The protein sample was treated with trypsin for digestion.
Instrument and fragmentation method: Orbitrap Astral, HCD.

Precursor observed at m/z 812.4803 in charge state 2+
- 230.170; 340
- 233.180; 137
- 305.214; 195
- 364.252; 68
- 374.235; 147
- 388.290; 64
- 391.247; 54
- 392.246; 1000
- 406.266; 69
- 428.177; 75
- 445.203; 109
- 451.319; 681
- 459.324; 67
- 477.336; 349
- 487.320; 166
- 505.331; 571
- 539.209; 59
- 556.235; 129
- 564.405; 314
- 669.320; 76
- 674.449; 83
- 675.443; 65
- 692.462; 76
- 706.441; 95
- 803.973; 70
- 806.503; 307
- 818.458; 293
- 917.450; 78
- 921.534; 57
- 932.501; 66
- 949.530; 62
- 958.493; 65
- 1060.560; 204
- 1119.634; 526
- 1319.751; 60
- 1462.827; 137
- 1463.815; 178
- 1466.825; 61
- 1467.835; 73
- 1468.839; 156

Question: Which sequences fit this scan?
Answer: (+304.21)-SIPTDNQIK(+304.21) (0.99)

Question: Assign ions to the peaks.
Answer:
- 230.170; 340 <unknown>
- 233.180; 137 <unknown>
- 305.214; 195 <cleaved tag>
- 364.252; 68 <a1>
- 374.235; 147 <unknown>
- 388.290; 64 <unknown>
- 391.247; 54 <unknown>
- 392.246; 1000 <b1>
- 406.266; 69 <unknown>
- 428.177; 75 <internal PTDN>
- 445.203; 109 <unknown>
- 451.319; 681 <y1>
- 459.324; 67 <unknown>
- 477.336; 349 <a2>
- 487.320; 166 <b2-18>
- 505.331; 571 <b2>
- 539.209; 59 <unknown>
- 556.235; 129 <internal PTDNQ>
- 564.405; 314 <y2>
- 669.320; 76 <internal PTDNQI>
- 674.449; 83 <y3-18>
- 675.443; 65 <y3-17>
- 692.462; 76 <y3>
- 706.441; 95 <unknown>
- 803.973; 70 <parent-17^2+>
- 806.503; 307 <y4>
- 818.458; 293 <b5>
- 917.450; 78 <unknown>
- 921.534; 57 <y5>
- 932.501; 66 <b6>
- 949.530; 62 <unknown>
- 958.493; 65 <unknown>
- 1060.560; 204 <b7>
- 1119.634; 526 <y7>
- 1319.751; 60 <unknown>
- 1462.827; 137 <unknown>
- 1463.815; 178 <unknown>
- 1466.825; 61 <unknown>
- 1467.835; 73 <unknown>
- 1468.839; 156 <unknown>

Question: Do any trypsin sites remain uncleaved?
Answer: Zero.

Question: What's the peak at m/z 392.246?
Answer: m/z 392.246 is assigned as b1, that is, the first residue (S), charge 1+.